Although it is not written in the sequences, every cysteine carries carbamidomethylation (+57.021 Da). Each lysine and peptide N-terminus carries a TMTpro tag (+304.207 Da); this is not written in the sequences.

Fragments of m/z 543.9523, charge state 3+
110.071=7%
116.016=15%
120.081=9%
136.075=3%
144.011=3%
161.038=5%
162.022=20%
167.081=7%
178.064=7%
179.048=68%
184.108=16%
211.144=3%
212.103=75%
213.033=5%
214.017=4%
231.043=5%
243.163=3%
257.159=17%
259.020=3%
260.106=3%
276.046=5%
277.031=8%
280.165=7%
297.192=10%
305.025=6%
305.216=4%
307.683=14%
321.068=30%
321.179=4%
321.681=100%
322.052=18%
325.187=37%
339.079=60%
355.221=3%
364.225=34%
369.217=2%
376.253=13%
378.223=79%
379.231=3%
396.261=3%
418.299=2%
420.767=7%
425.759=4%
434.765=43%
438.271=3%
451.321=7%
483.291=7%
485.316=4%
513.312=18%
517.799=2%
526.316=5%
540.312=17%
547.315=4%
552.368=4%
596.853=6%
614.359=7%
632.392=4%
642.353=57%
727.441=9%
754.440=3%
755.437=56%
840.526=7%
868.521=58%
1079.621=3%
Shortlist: {"AHEILPNLVCC": "almost certain"}
Mods: only the fixed ones | Intensity explained: 78% | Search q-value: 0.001 | Species: Homo sapiens | Observed mass: 1628.835 Da | Peptide ends: one end was not made by the enzyme
Ion assignments:
110.071	imm(H)
161.038	y(1)-H2O
179.048	y(1)
184.108	internal-PN-CO
211.144	internal-LP
212.103	internal-PN
257.159	b(2)++
260.106	internal-VC
305.216	cleaved tag
321.068	y(2)-H2O
321.681	b(3)++
325.187	internal-LPN
339.079	y(2)
369.217	b(4)-H2O++
376.253	b(1)
378.223	b(4)++
425.759	b(5)-H2O++
434.765	b(5)++
438.271	internal-ILPN
483.291	b(6)++
485.316	a(2)
513.312	b(2)
540.312	b(7)++
596.853	b(8)++
614.359	a(3)
642.353	b(3)
727.441	a(4)
755.437	b(4)
840.526	a(5)
868.521	b(5)
1079.621	b(7)

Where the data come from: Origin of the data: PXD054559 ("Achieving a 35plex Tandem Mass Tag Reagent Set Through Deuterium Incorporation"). The sample analysed here came from Homo sapiens. Recorded for this sample: material: cells. Digestion was done with trypsin. Precursors were fragmented using HCD.